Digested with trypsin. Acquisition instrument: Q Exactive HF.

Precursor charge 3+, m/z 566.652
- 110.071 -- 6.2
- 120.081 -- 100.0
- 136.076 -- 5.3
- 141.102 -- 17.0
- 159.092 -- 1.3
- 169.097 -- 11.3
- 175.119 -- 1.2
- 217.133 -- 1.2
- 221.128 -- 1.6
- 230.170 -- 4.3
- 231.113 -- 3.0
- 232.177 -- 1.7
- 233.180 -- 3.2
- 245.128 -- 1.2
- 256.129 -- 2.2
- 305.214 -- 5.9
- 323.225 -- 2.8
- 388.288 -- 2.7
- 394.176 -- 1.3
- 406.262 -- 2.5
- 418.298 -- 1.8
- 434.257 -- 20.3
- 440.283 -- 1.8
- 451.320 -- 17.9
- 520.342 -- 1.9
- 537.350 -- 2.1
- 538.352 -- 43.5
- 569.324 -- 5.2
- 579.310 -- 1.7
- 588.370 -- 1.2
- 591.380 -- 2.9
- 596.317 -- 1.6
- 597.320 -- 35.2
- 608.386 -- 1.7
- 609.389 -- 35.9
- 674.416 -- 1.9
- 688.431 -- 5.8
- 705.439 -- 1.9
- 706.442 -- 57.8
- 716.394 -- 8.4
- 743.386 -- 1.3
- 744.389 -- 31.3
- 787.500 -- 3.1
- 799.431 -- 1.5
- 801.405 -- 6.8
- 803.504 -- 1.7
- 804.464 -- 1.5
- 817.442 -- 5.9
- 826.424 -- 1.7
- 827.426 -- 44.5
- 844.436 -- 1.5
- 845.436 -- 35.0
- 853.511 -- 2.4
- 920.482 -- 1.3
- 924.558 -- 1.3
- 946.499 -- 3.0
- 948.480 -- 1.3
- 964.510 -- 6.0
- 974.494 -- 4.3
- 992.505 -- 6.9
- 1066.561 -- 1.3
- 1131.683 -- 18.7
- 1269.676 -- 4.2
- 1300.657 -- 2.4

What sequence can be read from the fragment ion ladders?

Precursor at m/z 566.652 and 3+, hence neutral mass 1696.934 Da.

y series read C-terminus first; origin at water plus a proton (19.018):
y1 451.320: +432.302 = K(+304.21)
y2 538.352: +87.032 = S
y3 609.389: +71.037 = A
y4 706.442: +97.053 = P
y5 853.511: +147.069 = F
Last y ion to whole peptide (MH+): 844.43 = an unread stretch

The b series goes from the N-terminus, and its starting value is a proton (1.007):
b1 434.257: +433.250 = E with the terminal +304.21
b2 597.320: +163.063 = Y
b3 744.389: +147.069 = F
b4 845.436: +101.047 = T
b5 992.505: +147.069 = F

The matched sequence, (+304.21)-EYFTFPASK(+304.21), has a theoretical mass of 1696.932 Da.

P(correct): 99%
Ions assigned: 120.081 is immonium F, 706.442 is y4, 827.426 is b4-H2O, 538.352 is y2, 609.389 is y3, 597.320 is b2, 845.436 is b4, 744.389 is b3, 434.257 is b1, 451.320 is y1, 141.102 is int. PA-CO, 169.097 is int. PA, 716.394 is a3, 992.505 is b5, 964.510 is a5, 817.442 is a4, 305.214 is intact tag, 688.431 is y4-H2O, 136.076 is immonium Y, 569.324 is a2, 974.494 is b5-H2O, 591.380 is y3-H2O, 406.262 is a1, 853.511 is y5, 256.129 is int. PAS, 520.342 is y2-H2O, 579.310 is b2-H2O, 217.133 is int. FP-CO, 245.128 is int. FP